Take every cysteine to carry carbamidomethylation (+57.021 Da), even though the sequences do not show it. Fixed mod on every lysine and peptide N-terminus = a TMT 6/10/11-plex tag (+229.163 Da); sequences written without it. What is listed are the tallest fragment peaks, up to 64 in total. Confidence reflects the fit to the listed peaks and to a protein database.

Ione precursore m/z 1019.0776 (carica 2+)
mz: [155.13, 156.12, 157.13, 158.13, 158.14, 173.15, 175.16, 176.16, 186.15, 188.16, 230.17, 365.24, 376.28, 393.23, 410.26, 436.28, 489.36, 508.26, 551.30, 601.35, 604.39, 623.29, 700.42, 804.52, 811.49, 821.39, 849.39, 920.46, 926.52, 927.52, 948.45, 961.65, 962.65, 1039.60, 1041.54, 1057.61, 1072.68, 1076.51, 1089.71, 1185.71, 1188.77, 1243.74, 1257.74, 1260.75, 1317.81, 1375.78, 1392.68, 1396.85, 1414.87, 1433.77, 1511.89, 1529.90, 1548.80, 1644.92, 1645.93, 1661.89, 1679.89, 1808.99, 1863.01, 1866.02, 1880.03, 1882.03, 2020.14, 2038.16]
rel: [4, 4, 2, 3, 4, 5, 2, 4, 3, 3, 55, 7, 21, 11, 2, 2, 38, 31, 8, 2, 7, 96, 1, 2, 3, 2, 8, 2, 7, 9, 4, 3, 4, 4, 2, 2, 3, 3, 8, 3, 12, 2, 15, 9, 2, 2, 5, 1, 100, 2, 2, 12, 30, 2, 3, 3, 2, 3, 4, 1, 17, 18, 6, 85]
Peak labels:
376.28	y1 +K
489.36	y2 +I
604.39	y3 +D
961.65	y4 +K
1089.71	y5 +Q
1188.77	y6 +V
1317.81	y7 +E
1414.87	y8 +P
1529.90	y9 +D
1644.92	y10 +D
393.23	b1 +Y
508.26	b2 +D
623.29	b3 +D
849.39	b5 +PE
948.45	b6 +V
1076.51	b7 +Q
1433.77	b8 +K
1548.80	b9 +D
1661.89	b10 +I
1072.68	y5-NH3
1396.85	y8-H2O
1511.89	y9-H2O
365.24	a1
821.39	a5
920.46	a6
601.35	int. QKD
700.42	int. VQKD
811.49	int. PEVQK
926.52	int. PEVQKD
230.17	tag ion
1645.93	y10 M+1
Proposed peptide: YDDPEVQKDIK, 99%
Molecular formula: C83[13C]12H152N17[15N]3O28 | Error: +0.4 ppm | Bonds covered: 10 of 10 | Species: Homo sapiens | Residues whose order the peaks leave open: none

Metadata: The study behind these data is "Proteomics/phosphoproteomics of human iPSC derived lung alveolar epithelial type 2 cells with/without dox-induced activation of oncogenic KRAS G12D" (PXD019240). The origin of the sample is Homo sapiens. Experimental condition: strain: iPSC line with NKX2-1 GFP and SFTPC tdTomato reporters; material: iPSC-derived alveolar epithelial type 2 cells; genotype: doxycycline-inducible KRAS G12D in AAVS1; extract: whole proteome; tmt mix: doxycycline vs vehicle. The peptides come from proteins digested with trypsin. The peptides were measured on Q Exactive HF-X. Note that fragments of known charge are reported as if singly charged.